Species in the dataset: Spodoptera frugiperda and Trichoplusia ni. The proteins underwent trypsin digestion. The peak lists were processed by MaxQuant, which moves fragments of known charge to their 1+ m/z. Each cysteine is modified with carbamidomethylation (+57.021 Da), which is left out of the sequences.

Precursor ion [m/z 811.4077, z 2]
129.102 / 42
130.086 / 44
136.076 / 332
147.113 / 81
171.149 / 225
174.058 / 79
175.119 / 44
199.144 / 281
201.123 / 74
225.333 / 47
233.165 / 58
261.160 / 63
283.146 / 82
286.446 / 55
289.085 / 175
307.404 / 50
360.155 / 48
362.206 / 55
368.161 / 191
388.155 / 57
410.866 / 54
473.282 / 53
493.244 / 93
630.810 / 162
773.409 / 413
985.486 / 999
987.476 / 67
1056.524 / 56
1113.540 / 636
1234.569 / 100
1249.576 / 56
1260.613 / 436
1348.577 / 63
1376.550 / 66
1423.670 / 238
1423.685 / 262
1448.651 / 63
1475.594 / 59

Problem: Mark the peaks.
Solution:
mz,ion
175.119,y(1)
473.282,y(4)
773.409,y(6)
985.486,y(8)
493.244,y(8)++
1056.524,y(9)
1113.540,y(10)
1260.613,y(11)
630.810,y(11)++
1423.670,y(12)
199.144,b(2)
362.206,b(3)
171.149,a(2)
368.161,int YFG
136.076,imm Y

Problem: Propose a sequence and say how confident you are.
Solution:
#1 VVYFGAPDHYLGQR - 99%

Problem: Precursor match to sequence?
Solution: A theoretical m/z of 811.4097 puts the error at -2.5 ppm.

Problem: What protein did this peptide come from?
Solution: LOW QUALITY PROTEIN: laminin subunit alpha (LOC113499980, A0A7E5W722, Trichoplusia ni), residues 1531 to 1544.

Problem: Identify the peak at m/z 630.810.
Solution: Ion y(11)++ is the peak at m/z 630.810: the last 11 residues (FGAPDHYLGQR), charge 2+.

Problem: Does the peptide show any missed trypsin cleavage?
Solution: No missed cleavages.